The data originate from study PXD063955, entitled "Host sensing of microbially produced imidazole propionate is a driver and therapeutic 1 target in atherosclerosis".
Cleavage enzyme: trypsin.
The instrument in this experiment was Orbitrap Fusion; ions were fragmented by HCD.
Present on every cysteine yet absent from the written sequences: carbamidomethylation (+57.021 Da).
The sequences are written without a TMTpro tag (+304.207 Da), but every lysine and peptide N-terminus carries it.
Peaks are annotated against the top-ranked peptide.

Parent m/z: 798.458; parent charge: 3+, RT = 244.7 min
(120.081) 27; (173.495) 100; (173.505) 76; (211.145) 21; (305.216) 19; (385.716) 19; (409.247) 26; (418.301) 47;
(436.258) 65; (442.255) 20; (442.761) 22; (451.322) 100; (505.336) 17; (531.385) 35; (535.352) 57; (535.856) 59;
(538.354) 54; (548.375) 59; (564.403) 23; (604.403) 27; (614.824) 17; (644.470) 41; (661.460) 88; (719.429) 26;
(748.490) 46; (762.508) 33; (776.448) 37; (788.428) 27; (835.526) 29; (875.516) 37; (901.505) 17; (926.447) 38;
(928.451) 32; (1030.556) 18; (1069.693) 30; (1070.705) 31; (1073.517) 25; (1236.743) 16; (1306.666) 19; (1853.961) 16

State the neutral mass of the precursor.
2392.352 Da. Working: subtract the proton mass 1.00728 from the m/z, then multiply by 3.

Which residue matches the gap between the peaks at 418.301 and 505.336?
The observed gap, 87.035, agrees with the residue mass of serine (S), 87.032.

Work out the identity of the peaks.
451.322 -> y1 +K | 564.403 -> y2 +I | 661.460 -> y3 +P | 762.508 -> y4 +T | 1069.693 -> y7 +PPL | 535.352 -> y7++ | 418.301 -> b1 +L | 505.336 -> b2 +S | 604.403 -> b3 +V | 719.429 -> b4 +N[Deamidated] | 776.448 -> b5 +G | 875.516 -> b6 +V | 1306.666 -> b10-H2O | 409.247 -> internal-TPPL | 305.216 -> tag ion | 535.856 -> y7++ 13C | 1070.705 -> y7 13C

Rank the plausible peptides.
LSVN[Deamidated]GVCTSTPPLTPIK (confident, 99%)